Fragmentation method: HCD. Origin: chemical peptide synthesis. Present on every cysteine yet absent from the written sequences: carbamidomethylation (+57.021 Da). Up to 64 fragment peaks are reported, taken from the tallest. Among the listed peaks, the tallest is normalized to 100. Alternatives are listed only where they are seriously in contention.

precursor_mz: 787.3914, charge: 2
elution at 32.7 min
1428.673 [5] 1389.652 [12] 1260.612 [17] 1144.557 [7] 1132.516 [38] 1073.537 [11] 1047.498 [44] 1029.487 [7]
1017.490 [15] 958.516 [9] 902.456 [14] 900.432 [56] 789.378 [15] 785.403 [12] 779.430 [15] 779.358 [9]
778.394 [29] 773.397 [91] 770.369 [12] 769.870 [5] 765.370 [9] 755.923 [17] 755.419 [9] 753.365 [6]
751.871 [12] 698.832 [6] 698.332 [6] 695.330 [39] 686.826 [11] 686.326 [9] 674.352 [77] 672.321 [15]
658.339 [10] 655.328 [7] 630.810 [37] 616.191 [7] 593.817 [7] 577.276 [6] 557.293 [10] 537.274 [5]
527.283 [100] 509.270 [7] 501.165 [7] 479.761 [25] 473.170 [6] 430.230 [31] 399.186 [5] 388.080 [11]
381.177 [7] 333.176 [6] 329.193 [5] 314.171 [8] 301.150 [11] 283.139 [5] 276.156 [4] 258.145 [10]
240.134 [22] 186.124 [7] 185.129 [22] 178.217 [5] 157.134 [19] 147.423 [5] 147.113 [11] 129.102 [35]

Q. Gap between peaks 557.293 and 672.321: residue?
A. Delta = 115.028; match: aspartate (D) (residue mass 115.027).

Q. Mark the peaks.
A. 147.113 (y1 +K), 276.156 (y2 +E), 333.176 (y3 +G), 430.230 (y4 +P), 527.283 (y5 +P), 674.352 (y6 +F), 789.378 (y7 +D), 902.456 (y8 +L), 1017.490 (y9 +D), 1132.516 (y10 +D), 1260.612 (y11 +K), 630.810 (y11^2), 1389.652 (y12 +E), 695.330 (y12^2), 751.871 (y13^2 +L), 185.129 (b2 +AL), 314.171 (b3 +E), 557.293 (b5 +KD), 672.321 (b6 +D), 785.403 (b7 +L), 900.432 (b8 +D), 1047.498 (b9 +F), 1144.557 (b10 +P), 129.102 (y1-H2O), 258.145 (y2-H2O), 509.270 (y5-H2O), 686.326 (y12-H2O^2), 1029.487 (b9-H2O), 157.134 (a2), 381.177 (int PPGE), 686.826 (y12-H2O^2 iso1)

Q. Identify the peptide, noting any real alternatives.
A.
1. ALEKDDLDFPPGEK | 99%

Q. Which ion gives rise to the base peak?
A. At m/z 527.283: y5, corresponding to the last 5 residues (PPGEK), charge 1+.